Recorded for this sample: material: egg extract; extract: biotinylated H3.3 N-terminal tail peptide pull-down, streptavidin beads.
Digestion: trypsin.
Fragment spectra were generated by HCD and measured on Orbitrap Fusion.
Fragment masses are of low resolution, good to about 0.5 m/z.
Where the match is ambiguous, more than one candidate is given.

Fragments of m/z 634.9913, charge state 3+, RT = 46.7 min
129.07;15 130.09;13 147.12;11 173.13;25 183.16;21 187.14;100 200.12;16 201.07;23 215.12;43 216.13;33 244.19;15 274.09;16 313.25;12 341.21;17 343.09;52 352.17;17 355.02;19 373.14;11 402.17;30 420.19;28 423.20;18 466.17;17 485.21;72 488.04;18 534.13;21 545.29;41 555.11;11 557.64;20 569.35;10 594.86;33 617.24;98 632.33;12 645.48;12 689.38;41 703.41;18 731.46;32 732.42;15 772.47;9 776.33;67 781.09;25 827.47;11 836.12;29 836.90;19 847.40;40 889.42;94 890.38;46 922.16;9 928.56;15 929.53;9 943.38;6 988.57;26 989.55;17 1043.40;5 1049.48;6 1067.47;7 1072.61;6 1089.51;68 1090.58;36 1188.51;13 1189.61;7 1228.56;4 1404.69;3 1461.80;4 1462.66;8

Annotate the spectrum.
y1 +K (147.12), y6 (703.41), y6^2 (352.17), y8 +GE (889.42), y9 +V (988.57), y10 +T (1089.51), y10^2 (545.29), y11 +V (1188.51), y11^2 (594.86), y12^2 +T (645.48), y13 +D (1404.69), y14 +G (1461.80), y14^2 (731.46), y14^3 (488.04), y15^2 +V (781.09), b2 +DV (215.12), b3 +Q (343.09), y1-H2O (129.07), y10-NH3 (1072.61), a2 (187.14), y8 iso1 (890.38), y9 iso1 (989.55), y10 iso1 (1090.58), y11 iso1 (1189.61)

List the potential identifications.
{"DVQVGDTVTVGECRPLSK": 0.99}

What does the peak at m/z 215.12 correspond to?
Ion: b2. m/z: 215.12. Corresponds to the first 2 residues (DV), charge 1+.